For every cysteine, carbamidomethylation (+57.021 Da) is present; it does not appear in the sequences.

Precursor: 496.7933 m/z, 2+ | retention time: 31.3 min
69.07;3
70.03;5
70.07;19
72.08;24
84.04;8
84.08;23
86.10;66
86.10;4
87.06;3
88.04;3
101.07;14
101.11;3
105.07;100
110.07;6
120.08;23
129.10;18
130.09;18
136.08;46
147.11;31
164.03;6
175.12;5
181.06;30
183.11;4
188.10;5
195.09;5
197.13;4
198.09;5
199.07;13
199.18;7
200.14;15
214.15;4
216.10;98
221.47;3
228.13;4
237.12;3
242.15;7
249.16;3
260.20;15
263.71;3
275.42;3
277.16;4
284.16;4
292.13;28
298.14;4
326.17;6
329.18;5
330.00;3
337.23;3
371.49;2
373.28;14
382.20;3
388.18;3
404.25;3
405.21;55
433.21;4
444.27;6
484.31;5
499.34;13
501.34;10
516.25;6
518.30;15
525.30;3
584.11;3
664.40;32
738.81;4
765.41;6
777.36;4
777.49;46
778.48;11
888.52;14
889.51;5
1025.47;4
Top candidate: SQIYQLIK
Certainty: 0.99
Modified residues: none
Monoisotopic mass: 991.5702 Da
Precursor mass error: +1.8 ppm
Cleavages seen: 6 of 7
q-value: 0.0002
Protein: 4Fe-4S binding domain protein (ANACAC_03651, B0MJ46)
Species: Anaerostipes caccae
Precursor neutral mass: 991.572 Da
Labelled peaks: [(84.04, "Q-NH3 immonium"), (84.08, "K-NH3 immonium"), (86.10, "L/I immonium"), (101.07, "Q immonium"), (101.11, "K immonium"), (129.10, "y1-H2O"), (130.09, "y1-NH3"), (136.08, "Y immonium"), (147.11, "y1"), (188.10, "a2"), (198.09, "b2-H2O"), (199.07, "b2-NH3"), (214.15, "int(QI-CO)"), (216.10, "b2"), (242.15, "int(QI)"), (249.16, "int(IY-CO)"), (260.20, "y2"), (277.16, "int(IY)"), (292.13, "int(YQ)"), (329.18, "b3"), (373.28, "y3"), (405.21, "int(QIY)"), (484.31, "y4-NH3"), (501.34, "y4"), (518.30, "int(IYQL)"), (664.40, "y5"), (777.49, "y6"), (888.52, "y7-NH3")]

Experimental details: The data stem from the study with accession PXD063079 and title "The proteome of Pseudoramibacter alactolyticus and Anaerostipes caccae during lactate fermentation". The study's record names Anaerostipes caccae and Pseudoramibacter alactolyticus. The sample: material: cells; time: mid-exponential phase. Digestion protease: trypsin. Setup: Q Exactive, HCD.